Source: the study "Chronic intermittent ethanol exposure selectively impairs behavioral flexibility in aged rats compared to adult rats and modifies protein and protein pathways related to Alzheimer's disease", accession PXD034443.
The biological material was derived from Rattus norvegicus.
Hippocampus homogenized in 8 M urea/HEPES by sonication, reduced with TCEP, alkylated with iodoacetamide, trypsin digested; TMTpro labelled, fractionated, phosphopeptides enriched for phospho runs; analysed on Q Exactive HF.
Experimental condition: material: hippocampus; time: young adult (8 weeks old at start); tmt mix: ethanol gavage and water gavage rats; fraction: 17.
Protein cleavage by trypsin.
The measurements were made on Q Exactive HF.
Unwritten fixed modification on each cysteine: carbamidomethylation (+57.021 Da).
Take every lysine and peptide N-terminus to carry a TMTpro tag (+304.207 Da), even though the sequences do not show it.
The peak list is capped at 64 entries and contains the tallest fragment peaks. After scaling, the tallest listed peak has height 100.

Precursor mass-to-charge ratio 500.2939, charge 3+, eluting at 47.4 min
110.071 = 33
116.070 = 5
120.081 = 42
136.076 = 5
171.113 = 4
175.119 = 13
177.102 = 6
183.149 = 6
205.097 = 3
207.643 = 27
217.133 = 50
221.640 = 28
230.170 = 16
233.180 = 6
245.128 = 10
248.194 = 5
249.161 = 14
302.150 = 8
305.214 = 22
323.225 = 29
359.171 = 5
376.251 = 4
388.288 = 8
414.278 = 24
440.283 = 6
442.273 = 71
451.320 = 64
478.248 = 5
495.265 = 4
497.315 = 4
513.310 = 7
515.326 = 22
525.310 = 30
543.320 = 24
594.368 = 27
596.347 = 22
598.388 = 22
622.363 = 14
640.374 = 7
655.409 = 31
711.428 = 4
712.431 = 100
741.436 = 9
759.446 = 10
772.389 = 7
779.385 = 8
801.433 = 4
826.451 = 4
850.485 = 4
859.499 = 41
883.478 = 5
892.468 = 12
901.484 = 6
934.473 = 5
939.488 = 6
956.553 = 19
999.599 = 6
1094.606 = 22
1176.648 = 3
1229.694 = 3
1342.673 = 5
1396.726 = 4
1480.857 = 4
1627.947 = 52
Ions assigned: 712.431 y3, 451.320 y1, 120.081 imm. F, 859.499 y4, 110.071 imm. H, 525.310 b2-H2O, 543.320 b2, 305.214 cleaved tag, 515.326 a2, 598.388 y2, 956.553 y5, 622.363 b3-H2O, 640.374 b3, 901.484 b5, 359.171 int PFN, 883.478 b5-H2O
Candidates: {"THPFNFK": "about even, 60%", "THFPNFK": "less likely, 10%", "something else": "less likely, 30%"}
The order of two neighbouring residues is in doubt.